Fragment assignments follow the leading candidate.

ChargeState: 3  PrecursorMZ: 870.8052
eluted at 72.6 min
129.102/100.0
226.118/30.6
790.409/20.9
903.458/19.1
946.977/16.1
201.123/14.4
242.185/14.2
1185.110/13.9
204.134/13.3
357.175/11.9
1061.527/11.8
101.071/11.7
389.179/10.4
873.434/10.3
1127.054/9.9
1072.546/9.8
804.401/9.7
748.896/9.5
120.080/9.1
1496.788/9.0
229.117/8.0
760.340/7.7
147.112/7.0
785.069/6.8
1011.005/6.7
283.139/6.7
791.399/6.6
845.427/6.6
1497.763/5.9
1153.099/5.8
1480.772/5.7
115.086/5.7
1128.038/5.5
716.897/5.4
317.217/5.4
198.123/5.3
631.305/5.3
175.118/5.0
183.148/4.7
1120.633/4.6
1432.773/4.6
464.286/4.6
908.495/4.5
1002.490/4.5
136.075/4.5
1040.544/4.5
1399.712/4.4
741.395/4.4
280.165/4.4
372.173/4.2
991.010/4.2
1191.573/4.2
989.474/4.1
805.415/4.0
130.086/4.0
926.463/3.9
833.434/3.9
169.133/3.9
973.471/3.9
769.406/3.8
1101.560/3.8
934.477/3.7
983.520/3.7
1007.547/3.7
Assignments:
y1 +K: 147.112
y2 +G: 204.134
y3 +L: 317.217
y4 +F: 464.286
y7 +FSM(ox): 845.427
y8 +Q: 973.471
y9 +K: 1101.560
y13: 1496.788
y13^2: 748.896
y16^2 +EEL: 934.477
y17^2 +L: 991.010
y18^2 +Y: 1072.546
y20^2 +PQ: 1185.110
y20^3: 790.409
b2 +LK: 242.185
y1-H2O: 129.102
y1-NH3: 130.086
y13-CH4SO^2: 716.897
b8-H2O: 983.520
internal-PGQ: 283.139
internal-LEE: 372.173
internal-PQY: 389.179
internal-PQYLE: 631.305
immonium Q: 101.071
immonium F: 120.080
immonium Y: 136.075
Sequence: LKPQYLEELPGQLKQFSM(ox)FLGK
Confidence: 99%
Close rivals: none found
Mods: oxidation on M18; Calculated monoisotopic mass: 2609.3927 Da; Error: +0.4 ppm; Intensity explained: 51%; Protein: Glutathione S-transferase Mu 3 (GSTM3, P21266); Location: 127-148; Organism: Homo sapiens; Observed mass: 2609.394 Da

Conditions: Sample: Homo sapiens. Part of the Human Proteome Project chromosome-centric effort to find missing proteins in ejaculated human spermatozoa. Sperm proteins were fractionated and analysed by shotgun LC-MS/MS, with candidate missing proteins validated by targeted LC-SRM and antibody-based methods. Sample conditions: material: ejaculated spermatozoa. Digestion enzyme: trypsin. The method of fragmentation was HCD.